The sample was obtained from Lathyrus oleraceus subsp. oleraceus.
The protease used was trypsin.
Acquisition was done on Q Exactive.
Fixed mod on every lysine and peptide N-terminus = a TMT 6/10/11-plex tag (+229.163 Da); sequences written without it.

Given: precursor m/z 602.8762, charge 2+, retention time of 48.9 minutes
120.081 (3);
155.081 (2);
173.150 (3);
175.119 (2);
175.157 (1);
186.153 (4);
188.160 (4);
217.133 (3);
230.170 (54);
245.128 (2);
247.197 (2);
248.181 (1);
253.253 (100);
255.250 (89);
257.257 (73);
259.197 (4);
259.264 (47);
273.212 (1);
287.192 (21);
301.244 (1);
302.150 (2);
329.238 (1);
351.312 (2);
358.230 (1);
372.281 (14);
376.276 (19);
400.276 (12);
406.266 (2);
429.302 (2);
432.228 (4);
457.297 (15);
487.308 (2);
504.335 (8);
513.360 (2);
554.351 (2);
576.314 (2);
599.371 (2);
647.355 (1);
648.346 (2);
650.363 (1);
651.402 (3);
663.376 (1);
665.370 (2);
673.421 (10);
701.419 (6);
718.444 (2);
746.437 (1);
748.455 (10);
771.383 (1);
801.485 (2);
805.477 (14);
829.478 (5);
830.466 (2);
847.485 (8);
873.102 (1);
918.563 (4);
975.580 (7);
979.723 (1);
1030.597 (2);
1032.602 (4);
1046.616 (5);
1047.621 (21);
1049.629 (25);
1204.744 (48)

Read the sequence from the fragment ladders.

The 2+ precursor ion, m/z 602.8762, has neutral mass 1203.738 Da.

For the y series, read from the C-terminus and start from water plus a proton (19.018):
y1 376.276: +357.258 = K(+229.16)
y2 504.335: +128.059 = Q
y3 651.402: +147.067 = F
y4 748.455: +97.053 = P
y5 805.477: +57.022 = G
y6 918.563: +113.086 = L/I
From the end of the y ladder to the whole peptide (MH+): 286.18 = G with the terminal +229.16

b series (read from the N-terminus; start 1.007, a proton):
b1 287.192: +286.185 = G with the terminal +229.16
b2 400.276: +113.084 = L/I
b3 457.297: +57.021 = G
b4 554.351: +97.054 = P
b5 701.419: +147.068 = F
b6 829.478: +128.059 = Q
Final b -> MH+ less water: 357.26 = K(+229.16)

Matched peptide: GLGPFQK. Calculated mass: 1203.738 Da. The steps do not tell L from I, so the letters chosen there are not shown by the ladders.

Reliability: confident, 99%
Labelled peaks:
120.081 → immonium F
230.170 → cleaved tag
259.197 → a1
287.192 → b1
302.150 → int(GPF)
372.281 → a2
376.276 → y1
400.276 → b2
429.302 → a3
457.297 → b3
487.308 → y2-NH3
504.335 → y2
554.351 → b4
651.402 → y3
673.421 → a5
701.419 → b5
748.455 → y4
801.485 → a6
805.477 → y5
829.478 → b6
918.563 → y6
1204.744 → p